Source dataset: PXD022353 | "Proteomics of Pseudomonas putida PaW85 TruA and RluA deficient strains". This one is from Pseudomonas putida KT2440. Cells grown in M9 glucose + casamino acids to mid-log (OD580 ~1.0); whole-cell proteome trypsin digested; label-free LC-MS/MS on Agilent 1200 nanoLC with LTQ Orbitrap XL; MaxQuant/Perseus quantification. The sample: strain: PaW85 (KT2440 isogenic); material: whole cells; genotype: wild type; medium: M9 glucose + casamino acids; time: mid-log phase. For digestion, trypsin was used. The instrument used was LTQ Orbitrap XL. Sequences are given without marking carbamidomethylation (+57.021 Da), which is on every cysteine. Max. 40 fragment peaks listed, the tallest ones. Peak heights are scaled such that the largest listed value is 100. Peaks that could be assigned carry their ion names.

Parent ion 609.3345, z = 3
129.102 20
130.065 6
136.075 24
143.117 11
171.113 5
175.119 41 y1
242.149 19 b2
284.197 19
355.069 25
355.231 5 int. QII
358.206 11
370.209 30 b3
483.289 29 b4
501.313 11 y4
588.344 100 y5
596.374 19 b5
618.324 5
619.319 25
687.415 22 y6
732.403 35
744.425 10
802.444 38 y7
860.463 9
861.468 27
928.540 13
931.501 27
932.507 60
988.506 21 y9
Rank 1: LQQIILEGEDVSNVIR, 90%
Monoisotopic mass: 1824.9945 Da
Precursor mass error: -7.0 ppm
Explained intensity: 50%
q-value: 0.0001
From protein: Cytidylate kinase (cmk, Q88M04)
Position in protein: 79-94
Protein's organism: Pseudomonas putida
Observed mass: 1824.982 Da
Residues whose order the peaks leave open: L1-Q2, L6-E7, G8-E9, N13-I15